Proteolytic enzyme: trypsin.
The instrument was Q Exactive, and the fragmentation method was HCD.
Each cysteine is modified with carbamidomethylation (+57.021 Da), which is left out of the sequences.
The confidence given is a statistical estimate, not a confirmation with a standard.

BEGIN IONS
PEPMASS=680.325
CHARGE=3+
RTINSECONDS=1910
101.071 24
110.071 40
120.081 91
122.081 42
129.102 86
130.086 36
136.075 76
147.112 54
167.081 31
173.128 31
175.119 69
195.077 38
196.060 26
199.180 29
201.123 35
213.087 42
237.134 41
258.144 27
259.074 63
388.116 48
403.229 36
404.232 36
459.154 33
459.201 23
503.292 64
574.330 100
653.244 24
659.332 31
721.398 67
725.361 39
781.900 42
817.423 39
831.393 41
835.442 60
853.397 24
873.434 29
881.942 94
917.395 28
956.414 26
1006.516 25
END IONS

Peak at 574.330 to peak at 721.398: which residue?
Gap: 147.068 | Match: phenylalanine (F) | Residue mass: 147.068

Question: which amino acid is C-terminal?
It is arginine (R).

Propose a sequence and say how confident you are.
EM[Oxidation]EAIRTDNQNFASQLR [high]

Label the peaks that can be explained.
574.33 -> y5; 881.94 -> y15^2+; 120.08 -> immonium F; 175.12 -> y1; 721.40 -> y6; 503.29 -> y4; 259.07 -> b2-H2O; 835.44 -> y7; 388.12 -> b3-H2O; 781.90 -> y13^2+; 213.09 -> b2-CH4SO; 725.36 -> y12^2+; 817.42 -> y14^2+; 459.15 -> b4-H2O; 873.43 -> y15-NH3^2+; 101.07 -> immonium Q

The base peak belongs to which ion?
The ion y5 gives the peak at m/z 574.330; it corresponds to the last 5 residues (ASQLR), charge 1+.

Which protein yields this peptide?
Myotonin-protein kinase (DMPK, Q09013), residues 488 to 504.

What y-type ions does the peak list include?
y1, y4, y5, y6, y7, y12, y13, y14 and y15.

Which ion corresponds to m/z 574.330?
Ion: y5. m/z: 574.330. Corresponds to the last 5 residues (ASQLR), charge 1+.